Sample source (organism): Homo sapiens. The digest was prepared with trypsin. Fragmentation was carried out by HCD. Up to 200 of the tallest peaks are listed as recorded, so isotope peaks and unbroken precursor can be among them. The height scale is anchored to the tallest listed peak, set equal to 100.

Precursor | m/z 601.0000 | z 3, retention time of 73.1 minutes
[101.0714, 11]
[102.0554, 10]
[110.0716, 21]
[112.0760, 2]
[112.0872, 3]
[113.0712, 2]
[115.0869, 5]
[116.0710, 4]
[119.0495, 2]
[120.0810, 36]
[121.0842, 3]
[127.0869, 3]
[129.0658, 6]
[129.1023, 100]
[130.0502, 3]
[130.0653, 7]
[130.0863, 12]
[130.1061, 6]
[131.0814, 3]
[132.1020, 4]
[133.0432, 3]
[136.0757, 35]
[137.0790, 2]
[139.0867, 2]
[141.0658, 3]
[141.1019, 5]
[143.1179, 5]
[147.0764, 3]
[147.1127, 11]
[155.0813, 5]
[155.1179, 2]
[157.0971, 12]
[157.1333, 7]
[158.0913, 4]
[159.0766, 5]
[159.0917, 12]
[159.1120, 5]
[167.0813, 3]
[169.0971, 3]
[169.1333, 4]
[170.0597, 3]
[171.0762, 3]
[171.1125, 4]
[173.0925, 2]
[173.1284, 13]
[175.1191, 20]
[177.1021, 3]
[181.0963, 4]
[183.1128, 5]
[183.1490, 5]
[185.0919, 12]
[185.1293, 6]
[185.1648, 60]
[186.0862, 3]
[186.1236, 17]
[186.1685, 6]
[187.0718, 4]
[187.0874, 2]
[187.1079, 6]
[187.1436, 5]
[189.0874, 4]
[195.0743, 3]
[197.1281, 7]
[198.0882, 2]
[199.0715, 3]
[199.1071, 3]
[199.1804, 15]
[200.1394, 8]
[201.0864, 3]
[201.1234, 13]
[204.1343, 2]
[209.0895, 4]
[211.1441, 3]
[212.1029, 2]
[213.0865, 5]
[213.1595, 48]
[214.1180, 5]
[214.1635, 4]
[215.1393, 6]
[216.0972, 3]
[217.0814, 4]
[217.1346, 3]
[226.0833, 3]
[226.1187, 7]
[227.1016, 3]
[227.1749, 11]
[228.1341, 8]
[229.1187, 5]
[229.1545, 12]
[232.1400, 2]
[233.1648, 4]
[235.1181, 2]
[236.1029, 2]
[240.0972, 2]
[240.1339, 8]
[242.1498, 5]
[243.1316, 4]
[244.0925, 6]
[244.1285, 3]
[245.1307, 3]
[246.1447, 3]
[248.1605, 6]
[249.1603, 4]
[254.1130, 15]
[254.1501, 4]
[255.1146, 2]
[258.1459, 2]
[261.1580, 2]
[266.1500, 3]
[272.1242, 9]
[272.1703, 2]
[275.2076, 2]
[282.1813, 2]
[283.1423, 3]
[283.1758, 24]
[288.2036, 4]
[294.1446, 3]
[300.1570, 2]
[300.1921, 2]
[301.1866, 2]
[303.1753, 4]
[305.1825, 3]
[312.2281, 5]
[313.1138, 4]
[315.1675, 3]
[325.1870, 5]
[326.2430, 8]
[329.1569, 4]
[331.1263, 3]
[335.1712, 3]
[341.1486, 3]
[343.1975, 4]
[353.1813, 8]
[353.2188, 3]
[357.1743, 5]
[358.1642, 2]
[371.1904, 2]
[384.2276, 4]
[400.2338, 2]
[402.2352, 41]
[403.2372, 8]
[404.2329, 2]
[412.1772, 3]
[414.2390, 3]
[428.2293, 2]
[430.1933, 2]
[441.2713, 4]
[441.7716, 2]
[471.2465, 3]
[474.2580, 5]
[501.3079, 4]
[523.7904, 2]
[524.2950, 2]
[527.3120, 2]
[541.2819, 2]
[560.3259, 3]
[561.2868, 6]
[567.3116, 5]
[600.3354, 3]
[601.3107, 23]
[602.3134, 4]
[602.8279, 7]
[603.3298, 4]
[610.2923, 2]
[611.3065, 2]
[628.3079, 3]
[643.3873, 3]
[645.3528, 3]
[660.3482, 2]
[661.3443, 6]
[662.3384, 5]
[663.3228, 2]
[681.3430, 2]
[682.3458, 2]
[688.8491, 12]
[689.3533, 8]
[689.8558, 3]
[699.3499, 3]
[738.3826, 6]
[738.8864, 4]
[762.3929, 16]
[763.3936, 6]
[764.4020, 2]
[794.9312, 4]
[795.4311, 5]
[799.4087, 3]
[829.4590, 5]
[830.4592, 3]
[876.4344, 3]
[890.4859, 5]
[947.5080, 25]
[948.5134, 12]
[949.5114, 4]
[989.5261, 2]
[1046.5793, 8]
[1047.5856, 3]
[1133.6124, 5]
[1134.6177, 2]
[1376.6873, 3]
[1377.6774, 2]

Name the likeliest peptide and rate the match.
- LVLVGDASVGKTC[+57.0215]VVQR - 90%

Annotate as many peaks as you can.
m/z 175.1191: y1+ +R
m/z 303.1753: y2+ +Q
m/z 501.3079: y4+ +VV
m/z 661.3443: y5+ +C[+57.0215]
m/z 762.3929: y6+ +T
m/z 890.4859: y7+ +K
m/z 947.5080: y8+ +G
m/z 474.2580: y8++
m/z 1046.5793: y9+ +V
m/z 523.7904: y9++
m/z 1133.6124: y10+ +S
m/z 567.3116: y10++
m/z 602.8279: y11++ +A
m/z 660.3482: y12++ +D
m/z 1376.6873: y13+ +G
m/z 688.8491: y13++
m/z 738.3826: y14++ +V
m/z 794.9312: y15++ +L
m/z 213.1595: b2+ +LV
m/z 326.2430: b3+ +L
m/z 158.0913: y1-NH3+
m/z 185.1648: a2+
m/z 226.1187: internal-SVG-H2O
m/z 240.1339: internal-ASV-H2O
m/z 244.0925: internal-GDA
m/z 244.1285: internal-SVG
m/z 258.1459: internal-ASV
m/z 272.1242: internal-VGD
m/z 312.2281: internal-VLV
m/z 315.1675: internal-ASVG
m/z 331.1263: internal-GDAS
m/z 101.0714: Imm-Q
m/z 112.0872: Imm-R-NH3
m/z 133.0432: Imm-C(cam)
m/z 186.1685: a2+ isotope
m/z 214.1635: b2+ isotope
m/z 524.2950: y9++ isotope
m/z 603.3298: y11++ isotope
m/z 689.3533: y13++ isotope
m/z 689.8558: y13++ 2nd isotope
m/z 738.8864: y14++ isotope
m/z 763.3936: y6+ isotope
m/z 764.4020: y6+ 2nd isotope
m/z 795.4311: y15++ isotope
m/z 948.5134: y8+ isotope
m/z 949.5114: y8+ 2nd isotope
m/z 1047.5856: y9+ isotope
m/z 1134.6177: y10+ isotope